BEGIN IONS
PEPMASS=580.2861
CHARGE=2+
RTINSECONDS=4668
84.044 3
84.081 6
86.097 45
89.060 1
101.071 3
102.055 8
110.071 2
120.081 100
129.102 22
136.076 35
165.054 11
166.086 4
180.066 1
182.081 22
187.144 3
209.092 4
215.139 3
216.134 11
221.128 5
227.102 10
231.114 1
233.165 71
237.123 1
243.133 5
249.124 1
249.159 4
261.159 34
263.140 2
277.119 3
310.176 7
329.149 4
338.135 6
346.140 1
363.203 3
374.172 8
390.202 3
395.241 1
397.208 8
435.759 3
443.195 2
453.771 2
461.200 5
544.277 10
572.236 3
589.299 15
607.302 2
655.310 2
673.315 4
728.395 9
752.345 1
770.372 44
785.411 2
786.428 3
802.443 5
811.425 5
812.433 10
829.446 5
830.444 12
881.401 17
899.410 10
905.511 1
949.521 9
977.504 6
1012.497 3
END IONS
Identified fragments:
mz,ion
84.044,E-H2O immonium
84.081,K-NH3 immonium
86.097,L/I immonium
102.055,E immonium
120.081,F immonium
136.076,Y immonium
182.081,y1
209.092,int. EP-H2O
215.139,int. LE-CO
216.134,int. SK
227.102,int. EP
233.165,a2
243.133,int. LE
249.124,int. EF-CO
261.159,b2
277.119,int. EF
310.176,y2
363.203,int. FSK
374.172,int. PEF
390.202,b3
397.208,y3
461.200,int. PEFS
544.277,y4
589.299,int. PEFSK
655.310,y5-H2O
673.315,y5
770.372,y6
881.401,y7-H2O
899.410,y7
1012.497,y8
Proposed peptide: FLEPEFSKY (0.99)
Intensity explained: 77% | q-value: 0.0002 | Residues whose order the peaks leave open: none

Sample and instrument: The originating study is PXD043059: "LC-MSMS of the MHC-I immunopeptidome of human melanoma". Sample: Homo sapiens. The sample: extract: MHC class I immunoprecipitated peptides. Undigested sample; no protease applied. Instrument for these spectra: orbitrap.